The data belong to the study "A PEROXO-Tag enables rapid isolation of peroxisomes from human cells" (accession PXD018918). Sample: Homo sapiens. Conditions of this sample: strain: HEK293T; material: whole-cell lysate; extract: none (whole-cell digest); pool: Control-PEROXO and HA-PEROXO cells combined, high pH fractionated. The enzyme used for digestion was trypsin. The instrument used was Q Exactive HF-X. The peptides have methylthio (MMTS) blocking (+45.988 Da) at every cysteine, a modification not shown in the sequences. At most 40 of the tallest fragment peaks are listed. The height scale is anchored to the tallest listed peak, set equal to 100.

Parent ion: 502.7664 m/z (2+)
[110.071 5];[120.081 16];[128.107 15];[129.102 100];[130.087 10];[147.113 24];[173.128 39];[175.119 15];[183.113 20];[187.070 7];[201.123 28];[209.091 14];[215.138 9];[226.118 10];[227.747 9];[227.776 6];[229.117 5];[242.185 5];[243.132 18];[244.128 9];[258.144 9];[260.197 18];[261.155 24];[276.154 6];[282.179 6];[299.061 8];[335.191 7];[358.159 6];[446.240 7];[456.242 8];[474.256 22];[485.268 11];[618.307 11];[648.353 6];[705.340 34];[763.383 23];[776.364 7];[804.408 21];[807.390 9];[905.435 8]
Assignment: VTVSGSPTEK
ID confidence: 0.99
Other contenders: none found
PTMs: none | Formula: C42H73N11O17 | Calculated mass: 1003.5186 Da | Matched intensity: 58% | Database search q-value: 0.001 | Protein: LRP chaperone MESD (MESD, Q14696) | Species: Homo sapiens | Order not shown by the fragments: V1-T2, G5-S6, P7-T8
Labelled peaks: 129.102: y1-H2O, 173.128: a2, 705.340: y7, 201.123: b2, 147.113: y1, 474.256: y4, 804.408: y8, 183.113: b2-H2O, 618.307: y6, 130.087: y1-NH3, 226.118: int(VSG-H2O), 258.144: y2-H2O, 244.128: int(VSG), 456.242: y4-H2O, 276.154: y2, 282.179: b3-H2O